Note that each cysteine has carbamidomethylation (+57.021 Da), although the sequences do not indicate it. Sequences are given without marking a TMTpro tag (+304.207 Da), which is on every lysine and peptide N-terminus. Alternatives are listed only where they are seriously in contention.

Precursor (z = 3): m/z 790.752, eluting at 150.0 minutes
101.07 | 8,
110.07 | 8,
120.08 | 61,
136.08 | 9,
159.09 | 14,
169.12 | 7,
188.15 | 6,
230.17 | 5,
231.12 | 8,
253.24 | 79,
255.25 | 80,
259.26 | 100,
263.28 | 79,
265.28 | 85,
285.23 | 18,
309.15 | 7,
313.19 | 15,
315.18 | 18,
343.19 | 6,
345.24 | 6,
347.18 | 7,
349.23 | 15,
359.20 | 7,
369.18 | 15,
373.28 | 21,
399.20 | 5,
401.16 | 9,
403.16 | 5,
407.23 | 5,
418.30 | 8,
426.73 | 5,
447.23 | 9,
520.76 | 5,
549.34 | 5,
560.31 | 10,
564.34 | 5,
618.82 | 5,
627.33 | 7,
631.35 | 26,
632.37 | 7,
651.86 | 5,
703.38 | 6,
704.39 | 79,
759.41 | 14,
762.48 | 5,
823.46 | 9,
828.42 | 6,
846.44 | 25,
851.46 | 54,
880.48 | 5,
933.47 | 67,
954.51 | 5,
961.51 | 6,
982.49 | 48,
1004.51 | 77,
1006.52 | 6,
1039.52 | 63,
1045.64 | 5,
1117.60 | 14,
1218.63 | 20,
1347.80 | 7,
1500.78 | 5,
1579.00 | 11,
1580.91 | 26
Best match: LGNDFMGITLASSQAISNAR [very high]
Modified residues: only the fixed ones; Calculated monoisotopic mass: 2369.2334 Da; Matched intensity: 44%; Taxon: Cricetulus griseus; Order taken from the database: G2-D4, S17-R20
Fragment matches:
101.07 | 8 <?>,
110.07 | 8 <?>,
120.08 | 61 <immonium F>,
136.08 | 9 <?>,
159.09 | 14 <?>,
169.12 | 7 <?>,
188.15 | 6 <?>,
230.17 | 5 <?>,
231.12 | 8 <?>,
253.24 | 79 <?>,
255.25 | 80 <?>,
259.26 | 100 <?>,
263.28 | 79 <?>,
265.28 | 85 <?>,
285.23 | 18 <?>,
309.15 | 7 <?>,
313.19 | 15 <int(QAI)>,
315.18 | 18 <?>,
343.19 | 6 <?>,
345.24 | 6 <?>,
347.18 | 7 <?>,
349.23 | 15 <?>,
359.20 | 7 <?>,
369.18 | 15 <?>,
373.28 | 21 <?>,
399.20 | 5 <?>,
401.16 | 9 <?>,
403.16 | 5 <?>,
407.23 | 5 <?>,
418.30 | 8 <b1>,
426.73 | 5 <?>,
447.23 | 9 <y4>,
520.76 | 5 <?>,
549.34 | 5 <?>,
560.31 | 10 <y5>,
564.34 | 5 <?>,
618.82 | 5 <?>,
627.33 | 7 <?>,
631.35 | 26 <y6>,
632.37 | 7 <?>,
651.86 | 5 <?>,
703.38 | 6 <?>,
704.39 | 79 <b4>,
759.41 | 14 <y7>,
762.48 | 5 <?>,
823.46 | 9 <a5>,
828.42 | 6 <y8-H2O>,
846.44 | 25 <y8>,
851.46 | 54 <b5>,
880.48 | 5 <?>,
933.47 | 67 <y9>,
954.51 | 5 <?>,
961.51 | 6 <?>,
982.49 | 48 <b6>,
1004.51 | 77 <y10>,
1006.52 | 6 <?>,
1039.52 | 63 <b7>,
1045.64 | 5 <?>,
1117.60 | 14 <y11>,
1218.63 | 20 <y12>,
1347.80 | 7 <?>,
1500.78 | 5 <?>,
1579.00 | 11 <?>,
1580.91 | 26 <?>

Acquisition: The sample under study is from Cricetulus griseus. Sample details: run type: fraction series; strain: CHO-K1 GS; material: cells; extract: tryptic peptides, high pH reversed-phase fraction; fraction: fraction 4. Enzyme used for proteolysis: trypsin. Acquisition was done on timsTOF Pro.